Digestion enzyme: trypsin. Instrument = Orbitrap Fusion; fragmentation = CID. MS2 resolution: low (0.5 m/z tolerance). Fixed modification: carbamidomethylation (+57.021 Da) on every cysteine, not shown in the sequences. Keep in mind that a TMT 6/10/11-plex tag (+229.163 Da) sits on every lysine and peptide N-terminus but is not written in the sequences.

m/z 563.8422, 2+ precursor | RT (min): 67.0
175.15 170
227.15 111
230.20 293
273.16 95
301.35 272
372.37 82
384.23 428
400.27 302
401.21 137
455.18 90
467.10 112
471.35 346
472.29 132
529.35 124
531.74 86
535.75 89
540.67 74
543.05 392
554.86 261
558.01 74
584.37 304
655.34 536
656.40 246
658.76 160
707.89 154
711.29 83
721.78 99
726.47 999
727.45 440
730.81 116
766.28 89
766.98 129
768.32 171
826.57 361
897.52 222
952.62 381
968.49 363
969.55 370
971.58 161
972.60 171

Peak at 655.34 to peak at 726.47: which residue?
The peaks are 71.13 apart, matching alanine (A) with residue mass 71.04.

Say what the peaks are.
726.47  b6
655.34  b5
727.45  y7
384.23  y3-NH3
952.62  b8
826.57  y8
471.35  b3
584.37  b4
400.27  b2
301.35  b1
554.86  prec-H2O 2+
656.40  y6
175.15  y1
401.21  y3
472.29  y4
273.16  a1
455.18  y4-NH3
372.37  a2

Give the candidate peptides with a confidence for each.
- AVALAAPER (almost certain)

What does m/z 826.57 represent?
m/z 826.57 = y8; the last 8 residues (VALAAPER), charge 1+.

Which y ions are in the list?
y1, y3, y4, y6, y7 and y8.

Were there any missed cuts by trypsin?
Zero missed sites.

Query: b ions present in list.
b1, b2, b3, b4, b5, b6 and b8.